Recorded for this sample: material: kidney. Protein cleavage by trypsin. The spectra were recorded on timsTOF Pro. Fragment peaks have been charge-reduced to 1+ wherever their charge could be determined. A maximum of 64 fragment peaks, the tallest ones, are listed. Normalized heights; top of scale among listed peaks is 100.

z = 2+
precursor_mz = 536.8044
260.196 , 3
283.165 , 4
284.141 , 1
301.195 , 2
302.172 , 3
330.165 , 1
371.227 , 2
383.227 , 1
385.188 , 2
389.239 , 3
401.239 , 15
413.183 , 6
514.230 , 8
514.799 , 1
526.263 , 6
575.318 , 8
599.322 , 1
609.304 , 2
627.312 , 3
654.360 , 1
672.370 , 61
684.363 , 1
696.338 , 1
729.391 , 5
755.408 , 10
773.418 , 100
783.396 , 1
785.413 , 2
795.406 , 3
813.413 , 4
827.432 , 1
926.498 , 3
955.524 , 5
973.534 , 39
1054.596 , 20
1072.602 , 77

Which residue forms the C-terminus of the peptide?
K, that is, lysine.

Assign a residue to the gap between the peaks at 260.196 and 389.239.
A gap of 129.043 fits glutamate (E), residue mass 129.043.

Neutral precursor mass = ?
1071.594 Da, found by subtracting 1.00728 from the m/z and multiplying the difference by 2.

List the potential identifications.
VK(+72.02)TPWELK (confidence 90%)

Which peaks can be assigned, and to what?
773.418 -> y6+; 1072.602 -> precursor+; 672.370 -> y5+; 973.534 -> y7+; 401.239 -> b3+; 755.408 -> y6-H2O+; 514.230 -> int TPWE; 575.318 -> y4+; 413.183 -> int PWE; 526.263 -> int PWEL; 955.524 -> y7-H2O+; 813.413 -> b6+; 283.165 -> b2-NH3+; 795.406 -> b6-H2O+; 260.196 -> y2+; 389.239 -> y3+; 926.498 -> b7+; 302.172 -> int K(+72.02)T; 385.188 -> int TPW; 785.413 -> a6+; 371.227 -> y3-H2O+; 654.360 -> y5-H2O+; 284.141 -> int PW; 383.227 -> b3-H2O+

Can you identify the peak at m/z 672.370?
m/z 672.370, ion y5+, the last 5 residues (PWELK), charge 1+.

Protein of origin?
ATP synthase F(0) complex subunit 8 (Mtatp8, P03930), residues 47 to 54 (not unique: other genes encoding it, 1).

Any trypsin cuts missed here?
No site was missed.

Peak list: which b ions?
b3, b6 and b7.